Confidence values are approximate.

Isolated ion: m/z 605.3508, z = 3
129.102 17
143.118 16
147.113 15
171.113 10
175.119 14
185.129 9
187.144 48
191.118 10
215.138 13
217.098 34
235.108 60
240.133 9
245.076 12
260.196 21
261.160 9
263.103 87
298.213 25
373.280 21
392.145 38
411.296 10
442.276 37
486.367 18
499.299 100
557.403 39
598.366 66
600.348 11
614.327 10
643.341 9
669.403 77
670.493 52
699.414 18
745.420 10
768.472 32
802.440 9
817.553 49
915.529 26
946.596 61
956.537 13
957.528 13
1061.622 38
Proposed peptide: TIQAFALLGMVAVGPAVR [99%]
Modifications: none | Formula: C83H140N22O21S | Matched intensity: 40% | Bond coverage: 10 of 17 | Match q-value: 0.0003 | Protein match: Uncharacterized protein (NEMVEDRAFT_v1g180953, A7RQZ2) | Protein positions: 37-54 | Observed mass: 1813.031 Da | Residues whose order the peaks leave open: T1-I2, Q3-L7, P15-V17
Ion assignments: 499.299 [y5]; 669.403 [y7]; 598.366 [y6]; 187.144 [a2]; 442.276 [y4]; 768.472 [y8]; 915.529 [b9]; 298.213 [internal-ALL]; 175.119 [y1]; 956.537 [y10]; 215.138 [b2]; 614.327 [b6-H2O]; 745.420 [b7]

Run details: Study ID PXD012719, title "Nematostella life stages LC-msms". organism=Nematostella vectensis. For digestion, trypsin was used. What were the spectra measured on? Q Exactive. Where isotope peaks gave a fragment's charge, it was converted to its singly charged m/z.